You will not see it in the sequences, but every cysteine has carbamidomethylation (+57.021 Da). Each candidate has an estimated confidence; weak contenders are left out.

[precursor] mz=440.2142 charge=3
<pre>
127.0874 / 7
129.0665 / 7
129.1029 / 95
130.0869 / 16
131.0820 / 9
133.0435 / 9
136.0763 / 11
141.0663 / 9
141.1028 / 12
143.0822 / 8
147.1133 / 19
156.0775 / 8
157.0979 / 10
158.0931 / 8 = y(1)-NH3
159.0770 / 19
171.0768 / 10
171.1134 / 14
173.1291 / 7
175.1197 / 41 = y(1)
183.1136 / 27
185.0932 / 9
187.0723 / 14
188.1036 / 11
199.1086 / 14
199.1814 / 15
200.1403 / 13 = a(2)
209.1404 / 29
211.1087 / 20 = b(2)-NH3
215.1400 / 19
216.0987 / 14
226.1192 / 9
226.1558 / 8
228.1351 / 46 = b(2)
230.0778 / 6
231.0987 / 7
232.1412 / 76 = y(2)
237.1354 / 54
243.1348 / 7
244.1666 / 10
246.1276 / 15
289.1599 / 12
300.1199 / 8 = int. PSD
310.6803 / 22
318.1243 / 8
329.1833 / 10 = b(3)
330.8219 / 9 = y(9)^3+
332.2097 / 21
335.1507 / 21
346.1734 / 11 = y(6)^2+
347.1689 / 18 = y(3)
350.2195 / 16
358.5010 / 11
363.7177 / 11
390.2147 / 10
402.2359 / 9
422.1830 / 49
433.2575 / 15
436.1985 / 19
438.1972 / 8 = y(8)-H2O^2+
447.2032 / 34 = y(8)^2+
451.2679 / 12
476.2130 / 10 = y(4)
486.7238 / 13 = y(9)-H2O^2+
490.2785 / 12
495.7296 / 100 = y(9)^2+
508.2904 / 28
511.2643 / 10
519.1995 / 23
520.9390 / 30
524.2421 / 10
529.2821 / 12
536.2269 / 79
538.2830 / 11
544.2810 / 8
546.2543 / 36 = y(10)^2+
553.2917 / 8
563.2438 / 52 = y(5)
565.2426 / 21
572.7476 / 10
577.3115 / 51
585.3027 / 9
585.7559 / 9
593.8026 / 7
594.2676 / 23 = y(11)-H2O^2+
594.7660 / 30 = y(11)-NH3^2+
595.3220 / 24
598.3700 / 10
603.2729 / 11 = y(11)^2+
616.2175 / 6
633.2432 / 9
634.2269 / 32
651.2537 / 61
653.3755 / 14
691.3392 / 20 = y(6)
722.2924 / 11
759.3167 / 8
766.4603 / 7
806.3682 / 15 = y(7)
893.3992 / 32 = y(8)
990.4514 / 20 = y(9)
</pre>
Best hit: LNTPSDKSEDGR - 0.99
PTMs: none
Precursor mass error: +3.6 ppm
Matched intensity: 34%
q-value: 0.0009
Protein match: Transmembrane protein 70, mitochondrial (TMEM70, Q9BUB7)
Taxon: Homo sapiens
Cleavage: one end was not made by the enzyme
Order not fixed by the main ion series: none

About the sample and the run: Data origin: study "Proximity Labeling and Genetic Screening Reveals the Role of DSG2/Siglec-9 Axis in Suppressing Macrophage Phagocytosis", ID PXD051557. The sample was obtained from Homo sapiens. Peptides were generated by digestion with trypsin. The instrument was Q Exactive, and the fragmentation method was HCD.